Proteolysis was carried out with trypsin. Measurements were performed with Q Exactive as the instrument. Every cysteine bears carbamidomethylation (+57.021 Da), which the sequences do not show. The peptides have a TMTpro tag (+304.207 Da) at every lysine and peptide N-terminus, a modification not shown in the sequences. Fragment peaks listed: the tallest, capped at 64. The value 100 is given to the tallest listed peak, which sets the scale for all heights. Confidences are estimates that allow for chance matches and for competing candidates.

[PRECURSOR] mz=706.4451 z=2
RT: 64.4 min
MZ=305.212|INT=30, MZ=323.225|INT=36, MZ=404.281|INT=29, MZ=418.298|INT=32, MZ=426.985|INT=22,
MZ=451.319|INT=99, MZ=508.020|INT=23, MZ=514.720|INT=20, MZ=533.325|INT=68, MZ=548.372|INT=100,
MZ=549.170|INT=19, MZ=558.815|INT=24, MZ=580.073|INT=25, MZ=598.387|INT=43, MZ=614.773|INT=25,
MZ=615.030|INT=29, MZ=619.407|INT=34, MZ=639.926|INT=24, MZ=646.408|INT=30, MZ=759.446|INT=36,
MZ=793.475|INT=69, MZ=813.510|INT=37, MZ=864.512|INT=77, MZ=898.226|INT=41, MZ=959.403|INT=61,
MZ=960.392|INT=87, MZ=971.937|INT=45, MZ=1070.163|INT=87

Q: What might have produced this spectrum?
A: LDIFAPK (near certain)

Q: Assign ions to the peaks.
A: y1 = 451.319, y2 = 548.372, y3 = 619.407, b1 = 418.298, b2 = 533.325, b3 = 646.408, b4 = 793.475, b5 = 864.512, intact tag = 305.212

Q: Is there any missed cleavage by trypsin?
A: It has none.

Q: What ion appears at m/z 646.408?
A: The signal at m/z 646.408 is annotated b3: the first 3 residues (LDI), charge 1+.

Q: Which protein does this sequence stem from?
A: Solute carrier family 35 member E3 (SLC35E3, Q7Z769), residues 64 to 70.

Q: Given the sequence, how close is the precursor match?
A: Theoretical m/z = 706.4439, thus error = +1.7 ppm.